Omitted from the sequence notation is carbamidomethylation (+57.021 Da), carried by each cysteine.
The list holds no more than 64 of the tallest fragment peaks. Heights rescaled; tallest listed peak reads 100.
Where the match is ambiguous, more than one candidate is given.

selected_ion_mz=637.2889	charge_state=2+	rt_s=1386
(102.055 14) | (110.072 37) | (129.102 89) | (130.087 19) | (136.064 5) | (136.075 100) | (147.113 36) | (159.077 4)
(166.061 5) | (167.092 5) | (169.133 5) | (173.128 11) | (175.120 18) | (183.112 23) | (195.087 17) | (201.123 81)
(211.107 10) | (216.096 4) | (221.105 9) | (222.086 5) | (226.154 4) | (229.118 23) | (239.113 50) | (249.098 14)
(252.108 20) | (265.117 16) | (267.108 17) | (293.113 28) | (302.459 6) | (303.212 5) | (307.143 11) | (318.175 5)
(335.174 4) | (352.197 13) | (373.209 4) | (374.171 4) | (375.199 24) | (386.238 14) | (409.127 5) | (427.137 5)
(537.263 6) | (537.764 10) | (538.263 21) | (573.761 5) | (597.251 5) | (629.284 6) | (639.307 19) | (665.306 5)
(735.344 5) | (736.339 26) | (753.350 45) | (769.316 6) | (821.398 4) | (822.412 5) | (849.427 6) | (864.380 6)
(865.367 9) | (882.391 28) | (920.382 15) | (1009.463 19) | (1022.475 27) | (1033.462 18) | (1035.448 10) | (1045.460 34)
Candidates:
1) EVYENTYGGNK [99%]
Backbone bonds with an ion: 8 of 10
Peak labels:
147.113  y1
318.175  y3
375.199  y4
538.263  y5
639.307  y6
753.350  y7
882.391  y8
1045.460  y9
229.118  b2
129.102  y1-H2O
130.087  y1-NH3
735.344  y7-H2O
864.380  y8-H2O
865.367  y8-NH3
211.107  b2-H2O
374.171  b3-H2O
102.055  a1
201.123  a2
216.096  internal NT
265.117  internal TY
293.113  internal YE
136.075  Y immonium
Further peaks fit a co-eluting peptide: THLGHEMMGMK, charge 2, m/z 636.29; its peaks: b2 239.113, y3 335.174, b3 352.197, y5 597.251, y8 920.382, y9 1033.462

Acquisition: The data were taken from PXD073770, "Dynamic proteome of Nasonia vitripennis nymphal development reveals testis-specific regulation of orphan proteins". This sample is of Nasonia vitripennis origin. The proteins had been digested by trypsin. Acquisition instrument: Q Exactive HF.